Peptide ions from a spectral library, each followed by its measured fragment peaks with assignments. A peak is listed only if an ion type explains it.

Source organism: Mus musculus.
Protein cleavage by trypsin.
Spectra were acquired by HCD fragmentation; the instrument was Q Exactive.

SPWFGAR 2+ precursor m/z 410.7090
<pre>
60.045, 117 <a1>
70.065, 999 <P immonium>
112.086, 59 <R-NH3 immonium>
120.080, 437 <F immonium>
157.096, 263 <a2>
158.092, 78 <y1-NH3>
159.091, 283 <W immonium>
175.118, 358 <y1>
185.091, 118 <b2>
303.176, 166 <y3>
310.151, 58 <y5-NH3²⁺>
367.191, 120 <y6²⁺>
450.243, 435 <y4>
636.321, 354 <y5>
</pre>
Assignment confidence: 99%